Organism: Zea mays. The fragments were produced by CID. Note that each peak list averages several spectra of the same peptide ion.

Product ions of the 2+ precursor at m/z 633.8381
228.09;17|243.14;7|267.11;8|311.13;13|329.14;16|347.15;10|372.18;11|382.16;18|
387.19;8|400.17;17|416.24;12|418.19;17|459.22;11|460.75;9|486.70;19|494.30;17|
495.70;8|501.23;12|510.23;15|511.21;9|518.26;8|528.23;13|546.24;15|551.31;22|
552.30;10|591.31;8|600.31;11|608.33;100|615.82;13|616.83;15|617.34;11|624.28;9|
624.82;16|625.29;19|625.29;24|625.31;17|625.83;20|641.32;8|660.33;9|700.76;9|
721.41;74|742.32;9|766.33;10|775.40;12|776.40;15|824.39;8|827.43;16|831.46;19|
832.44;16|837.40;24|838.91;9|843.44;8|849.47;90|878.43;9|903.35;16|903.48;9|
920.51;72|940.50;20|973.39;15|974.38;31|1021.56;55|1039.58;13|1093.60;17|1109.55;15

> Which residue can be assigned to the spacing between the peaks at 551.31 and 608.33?
A residue mass of 57.02, that of glycine (G), matches the observed gap of 57.02.

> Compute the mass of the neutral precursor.
Multiplying (m/z − 1.00728) by 2 gives a neutral mass of 1265.662 Da.

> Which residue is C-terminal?
K, lysine.

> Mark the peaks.
y4 494.30
y5 +G 551.31
y6 +G 608.33
y7 +I 721.41
y8 +Q 849.47
y9 +A 920.51
y9++ 460.75
y10 +T 1021.56
b4 347.15
b5 +A 418.19
b6 +Q 546.24
y6-NH3 591.31
y8-H2O 831.46
y8-NH3 832.44
y8-H2O++ 416.24
y9-NH3 903.48
b3-H2O 228.09
b4-H2O 329.14
b5-H2O 400.17
b6-H2O 528.23
b7-H2O 641.32
a6 518.26
precursor-H2O++ 624.82
precursor-NH3++ 625.31
int ATAQ 372.18

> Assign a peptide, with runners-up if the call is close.
SSATAQIGGFLSK - confident